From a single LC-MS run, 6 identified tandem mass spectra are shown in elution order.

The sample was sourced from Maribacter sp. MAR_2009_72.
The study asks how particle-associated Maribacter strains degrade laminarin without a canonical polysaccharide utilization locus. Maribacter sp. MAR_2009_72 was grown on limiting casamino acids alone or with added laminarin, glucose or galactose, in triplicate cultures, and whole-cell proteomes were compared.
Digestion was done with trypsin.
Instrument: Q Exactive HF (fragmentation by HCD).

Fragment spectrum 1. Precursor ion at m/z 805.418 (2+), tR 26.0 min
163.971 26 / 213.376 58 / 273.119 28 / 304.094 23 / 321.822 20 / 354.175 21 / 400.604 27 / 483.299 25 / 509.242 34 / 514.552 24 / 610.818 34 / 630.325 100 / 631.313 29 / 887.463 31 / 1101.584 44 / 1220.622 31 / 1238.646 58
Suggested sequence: GNTVHTIGSLPTNGNK, probability 0.90
Cleavages seen: 5 of 15
Ion assignments: {"y6": 630.325, "y9 +GSL": 887.463, "y11 +TI": 1101.584, "y12 +H": 1238.646, "b3 +GNT": 273.119, "b5 +VH": 509.242, "y12-H2O": 1220.622, "y12-H2O^2+": 610.818, "b4-H2O": 354.175}

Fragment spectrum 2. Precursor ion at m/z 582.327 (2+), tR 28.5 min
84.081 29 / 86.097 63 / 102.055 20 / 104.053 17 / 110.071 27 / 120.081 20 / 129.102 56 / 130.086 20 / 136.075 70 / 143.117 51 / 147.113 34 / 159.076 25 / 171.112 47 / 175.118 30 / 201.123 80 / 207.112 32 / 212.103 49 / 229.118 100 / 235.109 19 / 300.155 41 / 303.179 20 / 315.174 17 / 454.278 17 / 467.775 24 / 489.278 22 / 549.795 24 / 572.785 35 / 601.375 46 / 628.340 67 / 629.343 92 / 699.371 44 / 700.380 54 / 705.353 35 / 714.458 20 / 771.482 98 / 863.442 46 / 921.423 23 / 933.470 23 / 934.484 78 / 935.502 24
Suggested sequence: ASAYGIANLKR, probability 0.90
Cleavages seen: 6 of 10
Ion assignments: {"y1 +R": 175.118, "y5": 601.375, "y6 +I": 714.458, "y7 +G": 771.482, "y8^2+ +Y": 467.775, "b2 +AS": 159.076, "b3-H2O": 212.103, "K-NH3 immonium": 84.081, "L/I immonium": 86.097, "Y immonium": 136.075}

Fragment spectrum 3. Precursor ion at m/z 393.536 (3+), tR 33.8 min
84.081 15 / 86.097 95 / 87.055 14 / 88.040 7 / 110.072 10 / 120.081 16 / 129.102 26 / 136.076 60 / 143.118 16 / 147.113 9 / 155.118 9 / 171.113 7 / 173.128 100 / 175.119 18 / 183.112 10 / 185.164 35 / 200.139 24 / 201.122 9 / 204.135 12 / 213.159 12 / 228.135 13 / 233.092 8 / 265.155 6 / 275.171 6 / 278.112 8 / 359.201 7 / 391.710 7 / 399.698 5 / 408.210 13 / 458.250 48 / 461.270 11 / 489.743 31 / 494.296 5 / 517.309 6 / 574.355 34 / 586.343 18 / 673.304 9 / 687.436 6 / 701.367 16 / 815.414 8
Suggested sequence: SLYNDKPWR, probability 0.99
Cleavages seen: 6 of 8
Ion assignments: {"y1 +R": 175.119, "y3 +PW": 458.250, "y4 +K": 586.343, "y5 +D": 701.367, "y6 +N": 815.414, "y6^2+": 408.210, "y7^2+ +Y": 489.743, "b2 +SL": 201.122, "y6-NH3^2+": 399.698, "b2-H2O": 183.112, "a2": 173.128, "int YN": 278.112, "K-NH3 immonium": 84.081, "L/I immonium": 86.097, "N immonium": 87.055, "D immonium": 88.040, "Y immonium": 136.076}

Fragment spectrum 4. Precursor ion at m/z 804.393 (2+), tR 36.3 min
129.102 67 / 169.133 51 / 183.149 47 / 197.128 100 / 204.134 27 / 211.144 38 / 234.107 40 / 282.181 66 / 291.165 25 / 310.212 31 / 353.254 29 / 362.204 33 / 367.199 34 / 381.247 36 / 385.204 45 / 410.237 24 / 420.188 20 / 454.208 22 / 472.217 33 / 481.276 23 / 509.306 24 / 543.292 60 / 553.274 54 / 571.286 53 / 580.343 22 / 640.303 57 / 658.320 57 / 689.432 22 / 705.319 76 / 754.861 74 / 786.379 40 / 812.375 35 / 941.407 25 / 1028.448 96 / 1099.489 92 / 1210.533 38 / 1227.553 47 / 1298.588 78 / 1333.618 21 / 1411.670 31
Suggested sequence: VPLAQASEATYDASGK, probability 0.90
Cleavages seen: 12 of 15
Ion assignments: {"y2 +GK": 204.134, "y3 +S": 291.165, "y4 +A": 362.204, "y6 +YD": 640.303, "y8 +AT": 812.375, "y9 +E": 941.407, "y10 +S": 1028.448, "y11 +A": 1099.489, "y12 +Q": 1227.553, "y13 +A": 1298.588, "y14 +L": 1411.670, "y15^2+ +P": 754.861, "b2 +VP": 197.128, "b3 +L": 310.212, "b4 +A": 381.247, "b5 +Q": 509.306, "b6 +A": 580.343, "y1-H2O": 129.102, "y12-NH3": 1210.533, "a2": 169.133, "a4": 353.254, "int PL-CO": 183.149, "int PL": 211.144, "int PLA": 282.181, "int PLAQ": 410.237, "int PLAQA": 481.276}

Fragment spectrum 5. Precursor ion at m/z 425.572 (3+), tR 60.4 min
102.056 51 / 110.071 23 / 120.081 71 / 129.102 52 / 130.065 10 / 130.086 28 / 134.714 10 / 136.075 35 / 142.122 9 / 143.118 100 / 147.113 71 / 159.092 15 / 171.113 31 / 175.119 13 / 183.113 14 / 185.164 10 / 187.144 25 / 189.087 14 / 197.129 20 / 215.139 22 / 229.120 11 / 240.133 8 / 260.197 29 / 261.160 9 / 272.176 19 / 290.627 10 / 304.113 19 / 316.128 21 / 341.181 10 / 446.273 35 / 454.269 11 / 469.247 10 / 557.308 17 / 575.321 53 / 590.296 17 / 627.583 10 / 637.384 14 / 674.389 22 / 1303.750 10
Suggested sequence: GLITSEVEWIK, probability 0.99
Cleavages seen: 6 of 10
Ion assignments: {"y1 +K": 147.113, "y2 +I": 260.197, "y3 +W": 446.273, "y4 +E": 575.321, "y5 +V": 674.389, "b2 +GL": 171.113, "y1-H2O": 129.102, "y1-NH3": 130.086, "y4-H2O": 557.308, "b5-H2O": 454.269, "a2": 143.118, "int IT-CO": 187.144, "int TS": 189.087, "int IT-H2O": 197.129, "int IT": 215.139, "int EV": 229.120, "int EW": 316.128, "E immonium": 102.056, "W immonium": 159.092}

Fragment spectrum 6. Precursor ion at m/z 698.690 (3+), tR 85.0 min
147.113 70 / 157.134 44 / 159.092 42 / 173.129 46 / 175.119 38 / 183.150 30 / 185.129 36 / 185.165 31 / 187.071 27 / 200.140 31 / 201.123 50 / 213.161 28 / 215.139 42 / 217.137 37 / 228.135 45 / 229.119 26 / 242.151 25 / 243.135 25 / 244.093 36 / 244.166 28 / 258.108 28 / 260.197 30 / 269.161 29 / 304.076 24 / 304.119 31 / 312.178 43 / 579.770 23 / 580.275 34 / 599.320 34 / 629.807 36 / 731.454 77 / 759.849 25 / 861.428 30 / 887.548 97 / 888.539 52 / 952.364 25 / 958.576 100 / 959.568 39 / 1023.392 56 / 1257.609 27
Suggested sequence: DGASAQYGSDAIAGVMNIILK, probability 0.90
Cleavages seen: 7 of 20
Ion assignments: {"y1 +K": 147.113, "y2 +L": 260.197, "y6": 731.454, "y8 +GV": 887.548, "y9 +A": 958.576, "b3 +DGA": 244.093, "b10": 952.364, "int AGV": 228.135, "int IAG": 242.151}